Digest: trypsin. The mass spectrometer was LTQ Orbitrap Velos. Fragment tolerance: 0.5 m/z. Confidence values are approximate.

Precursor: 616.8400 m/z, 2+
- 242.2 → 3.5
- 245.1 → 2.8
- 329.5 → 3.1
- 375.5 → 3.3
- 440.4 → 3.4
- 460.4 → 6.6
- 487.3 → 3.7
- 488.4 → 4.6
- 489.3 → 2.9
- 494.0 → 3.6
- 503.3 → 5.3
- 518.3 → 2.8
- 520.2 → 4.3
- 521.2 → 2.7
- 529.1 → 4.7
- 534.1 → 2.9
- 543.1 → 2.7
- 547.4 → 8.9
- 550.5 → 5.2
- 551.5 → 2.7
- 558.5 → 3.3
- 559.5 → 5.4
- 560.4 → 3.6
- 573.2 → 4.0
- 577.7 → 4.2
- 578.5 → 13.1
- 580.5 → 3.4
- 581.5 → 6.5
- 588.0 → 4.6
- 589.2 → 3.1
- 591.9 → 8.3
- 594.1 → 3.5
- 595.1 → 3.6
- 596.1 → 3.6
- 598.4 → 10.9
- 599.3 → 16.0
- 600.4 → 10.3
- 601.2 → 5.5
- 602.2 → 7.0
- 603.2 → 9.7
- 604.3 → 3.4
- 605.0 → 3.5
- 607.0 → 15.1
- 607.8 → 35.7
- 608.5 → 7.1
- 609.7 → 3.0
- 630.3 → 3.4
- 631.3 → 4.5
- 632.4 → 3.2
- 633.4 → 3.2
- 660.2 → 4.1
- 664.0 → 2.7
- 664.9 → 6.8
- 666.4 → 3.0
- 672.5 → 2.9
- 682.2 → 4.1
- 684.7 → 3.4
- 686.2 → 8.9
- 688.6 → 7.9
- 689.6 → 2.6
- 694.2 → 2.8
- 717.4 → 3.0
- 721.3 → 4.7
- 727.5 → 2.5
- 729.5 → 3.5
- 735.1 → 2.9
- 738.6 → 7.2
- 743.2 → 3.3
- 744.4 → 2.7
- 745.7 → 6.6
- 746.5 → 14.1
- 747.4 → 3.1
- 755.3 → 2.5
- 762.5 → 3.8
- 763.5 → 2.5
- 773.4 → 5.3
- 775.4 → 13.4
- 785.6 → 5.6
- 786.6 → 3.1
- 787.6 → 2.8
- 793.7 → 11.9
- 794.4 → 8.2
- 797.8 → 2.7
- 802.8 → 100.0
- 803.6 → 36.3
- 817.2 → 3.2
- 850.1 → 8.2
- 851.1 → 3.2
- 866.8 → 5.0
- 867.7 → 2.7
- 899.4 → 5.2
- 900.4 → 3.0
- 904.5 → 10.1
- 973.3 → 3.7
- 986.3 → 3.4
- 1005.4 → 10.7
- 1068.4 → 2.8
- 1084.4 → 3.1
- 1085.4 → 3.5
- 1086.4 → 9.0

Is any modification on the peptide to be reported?
None to report.

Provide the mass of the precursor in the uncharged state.
Applying (m/z − 1.00728) × 2 yields 1231.665 Da.

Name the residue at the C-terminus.
Lysine, written K.

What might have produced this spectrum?
  GGLTEDLSSLIK	99%

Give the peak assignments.
547.4 y5, 573.2 b6, 607.8 precursor-H2O^2, 686.2 b7, 755.3 b8-H2O, 773.4 b8, 775.4 y7, 904.5 y8, 973.3 b10, 1005.4 y9, 1068.4 b11-H2O, 1086.4 b11

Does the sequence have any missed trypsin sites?
None were missed.